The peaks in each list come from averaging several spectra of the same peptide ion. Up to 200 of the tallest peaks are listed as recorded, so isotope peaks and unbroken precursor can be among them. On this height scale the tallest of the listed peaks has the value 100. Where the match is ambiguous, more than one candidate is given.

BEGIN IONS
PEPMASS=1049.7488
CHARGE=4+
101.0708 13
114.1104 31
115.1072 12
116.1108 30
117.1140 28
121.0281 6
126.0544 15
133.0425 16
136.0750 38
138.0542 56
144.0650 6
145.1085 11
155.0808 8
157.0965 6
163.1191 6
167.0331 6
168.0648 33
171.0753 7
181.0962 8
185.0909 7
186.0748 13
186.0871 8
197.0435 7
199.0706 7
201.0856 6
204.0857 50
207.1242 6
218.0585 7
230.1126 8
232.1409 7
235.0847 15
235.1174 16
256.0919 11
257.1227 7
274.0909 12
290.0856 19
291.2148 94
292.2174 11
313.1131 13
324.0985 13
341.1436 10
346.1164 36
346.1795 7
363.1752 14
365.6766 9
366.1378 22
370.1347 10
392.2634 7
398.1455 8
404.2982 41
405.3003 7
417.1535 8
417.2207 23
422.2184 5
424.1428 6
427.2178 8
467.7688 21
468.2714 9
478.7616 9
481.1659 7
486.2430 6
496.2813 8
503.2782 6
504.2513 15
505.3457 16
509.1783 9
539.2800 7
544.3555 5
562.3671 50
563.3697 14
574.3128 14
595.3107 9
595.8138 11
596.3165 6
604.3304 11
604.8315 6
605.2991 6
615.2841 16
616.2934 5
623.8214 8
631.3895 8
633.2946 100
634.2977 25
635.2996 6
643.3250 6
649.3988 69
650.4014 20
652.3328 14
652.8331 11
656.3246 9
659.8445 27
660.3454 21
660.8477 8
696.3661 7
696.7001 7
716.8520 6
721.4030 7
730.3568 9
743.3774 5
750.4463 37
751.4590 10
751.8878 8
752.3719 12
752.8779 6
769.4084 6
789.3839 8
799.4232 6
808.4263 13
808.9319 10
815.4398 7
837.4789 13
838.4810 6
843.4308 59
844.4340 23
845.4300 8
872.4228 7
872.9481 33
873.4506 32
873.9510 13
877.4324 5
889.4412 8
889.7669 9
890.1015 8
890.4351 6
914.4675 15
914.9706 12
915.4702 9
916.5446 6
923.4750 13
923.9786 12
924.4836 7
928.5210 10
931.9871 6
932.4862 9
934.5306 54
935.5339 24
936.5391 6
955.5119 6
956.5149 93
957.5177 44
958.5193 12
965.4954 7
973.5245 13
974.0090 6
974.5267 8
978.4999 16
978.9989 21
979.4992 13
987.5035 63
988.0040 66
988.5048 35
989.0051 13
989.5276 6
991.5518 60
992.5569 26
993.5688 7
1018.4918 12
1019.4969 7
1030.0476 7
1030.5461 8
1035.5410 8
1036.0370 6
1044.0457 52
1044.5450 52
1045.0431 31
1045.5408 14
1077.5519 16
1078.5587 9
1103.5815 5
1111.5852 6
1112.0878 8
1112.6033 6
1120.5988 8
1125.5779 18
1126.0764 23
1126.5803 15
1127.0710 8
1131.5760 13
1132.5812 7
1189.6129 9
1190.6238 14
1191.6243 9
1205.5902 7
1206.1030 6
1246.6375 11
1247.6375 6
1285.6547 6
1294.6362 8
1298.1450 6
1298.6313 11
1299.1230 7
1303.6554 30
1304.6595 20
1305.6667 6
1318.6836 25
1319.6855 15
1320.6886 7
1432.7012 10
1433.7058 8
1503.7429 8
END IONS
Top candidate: [+144.1021]-SGGASEPLLPHQPSLETQLYC[+57.0215]GQAEGGS[+79.9663]EGPSTSGTLK[+144.1021]
Estimated confidence: 0.99
Runners-up: n/a
Molecular formula: C169[13C]6H280N47[15N]2O66PS; Intensity explained: 76%; Cleavages seen: 27 of 37; Protein match: Band 3 anion transport protein (Slc4a1, P04919); Residues: 195-232
Peak identities:
291.2148,y1
404.2982,y2
505.3457,y3
562.3671,y4
649.3988,y5
750.4463,y6
837.4789,y7
934.5306,y8
467.7688,y8++
991.5518,y9
496.2813,y9++
1120.5988,y10
232.1409,b1
346.1795,b3
417.2207,b4
504.2513,b5
633.2946,b6
843.4308,b8
956.5149,b9
1190.6238,b11
595.8138,b11++
1318.6836,b12
659.8445,b12++
751.8878,b14++
808.4263,b15++
872.9481,b16++
923.4750,b17++
987.5035,b18++
1044.0457,b19++
1125.5779,b20++
1205.5902,b21++
544.3555,y4-H2O
631.3895,y5-H2O
1189.6129,y11-H3PO4
595.3107,y11-H3PO4++
1246.6375,y12-H3PO4
623.8214,y12-H3PO4++
1303.6554,y13-H3PO4
652.3328,y13-H3PO4++
1432.7012,y14-H3PO4
716.8520,y14-H3PO4++
1503.7429,y15-H3PO4
752.3719,y15-H3PO4++
486.2430,b5-H2O
615.2841,b6-H2O
743.3774,b14-NH3++
799.4232,b15-H2O++
914.4675,b17-H2O++
978.4999,b18-H2O++
605.2991,a6
815.4398,a8
928.5210,a9
155.0808,internal GP
157.0965,internal PS-CO
185.0909,internal PS
186.0871,internal GQ
201.0856,internal AE
207.1242,internal PH-CO
218.0585,internal C[+57.0215]G
230.1126,internal TQ
235.1174,internal PH
257.1227,internal GQA
324.0985,internal YC[+57.0215]
346.1164,internal C[+57.0215]GQ
363.1752,internal PHQ
417.1535,internal C[+57.0215]GQA
427.2178,internal SEPL
509.1783,internal YC[+57.0215]GQ
656.3246,internal PSLETQ
660.3454,internal PHQPSL
101.0708,Q immonium
133.0425,C(cam) immonium
136.0750,Y immonium
145.1085,whole tag
114.1104,reporter ion
115.1072,reporter ion
116.1108,reporter ion
117.1140,reporter ion
292.2174,y1 13C
405.3003,y2 13C
468.2714,y8++ 13C
563.3697,y4 13C
596.3165,b11++ 13C
616.2934,b6-H2O 13C
634.2977,b6 13C
635.2996,b6 13C2
650.4014,y5 13C
652.8331,y13-H3PO4++ 13C
751.4590,y6 13C
752.8779,y15-H3PO4++ 13C
808.9319,b15++ 13C
838.4810,y7 13C
844.4340,b8 13C
845.4300,b8 13C2
873.4506,b16++ 13C
873.9510,b16++ 13C2
914.9706,b17-H2O++ 13C
915.4702,b17-H2O++ 13C2
923.9786,b17++ 13C
924.4836,b17++ 13C2
935.5339,y8 13C
936.5391,y8 13C2
957.5177,b9 13C
958.5193,b9 13C2
978.9989,b18-H2O++ 13C
979.4992,b18-H2O++ 13C2
988.0040,b18++ 13C
988.5048,b18++ 13C2
989.0051,b18++ 13C3
992.5569,y9 13C
993.5688,y9 13C2
1044.5450,b19++ 13C
1045.0431,b19++ 13C2
1045.5408,b19++ 13C3
1126.0764,b20++ 13C
1126.5803,b20++ 13C2
1127.0710,b20++ 13C3
1191.6243,b11 13C
1206.1030,b21++ 13C
1247.6375,y12-H3PO4 13C
1304.6595,y13-H3PO4 13C
1305.6667,y13-H3PO4 13C2
1319.6855,b12 13C
1320.6886,b12 13C2
1433.7058,y14-H3PO4 13C

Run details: The sample comes from Mus musculus. Fragmented by HCD.